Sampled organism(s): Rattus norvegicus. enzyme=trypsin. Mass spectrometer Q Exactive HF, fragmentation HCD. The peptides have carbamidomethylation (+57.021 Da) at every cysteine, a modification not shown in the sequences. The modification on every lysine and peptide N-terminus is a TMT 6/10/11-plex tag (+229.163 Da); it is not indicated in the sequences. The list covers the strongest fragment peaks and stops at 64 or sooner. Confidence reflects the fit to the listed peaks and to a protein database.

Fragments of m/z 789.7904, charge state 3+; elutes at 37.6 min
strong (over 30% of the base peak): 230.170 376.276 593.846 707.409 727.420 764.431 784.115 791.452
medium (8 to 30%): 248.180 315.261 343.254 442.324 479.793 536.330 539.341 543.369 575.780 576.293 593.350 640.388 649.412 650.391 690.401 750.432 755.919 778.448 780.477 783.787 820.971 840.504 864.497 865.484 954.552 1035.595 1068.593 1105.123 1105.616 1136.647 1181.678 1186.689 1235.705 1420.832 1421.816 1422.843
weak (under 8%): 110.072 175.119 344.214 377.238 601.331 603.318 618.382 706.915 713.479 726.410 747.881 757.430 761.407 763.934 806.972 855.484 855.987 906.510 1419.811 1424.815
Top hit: NKQELDINNISTYK
Conf.: 0.99
Close rivals: none close
Theoretical neutral mass: 2366.3414 Da | Mass error: +3.4 ppm | Explained intensity: 62% | Bond coverage: 11 of 13 | Protein match: Calbindin (Calb1, P07171) | Protein's organism: Rattus norvegicus | Observed mass: 2366.349 Da
Peaks accounted for:
intact tag	230.170
b_1	344.214
y_1	376.276
b_4^2	479.793
b_5^2	536.330
y_2	539.341
b_6^2	593.846
y_3	640.388
b_7^2	650.391
b_8^2	707.409
y_4	727.420
b_9-17^2	755.919
y_11-17^2	761.407
b_9^2	764.431
p-18^3	783.787
p-17^3	784.115
b_10^2	820.971
y_5	840.504
b_11-18^2	855.484
b_11-17^2	855.987
b_11^2	864.497
b_12-17^2	906.510
y_6	954.552
y_7	1068.593
y_8	1181.678
b_6	1186.689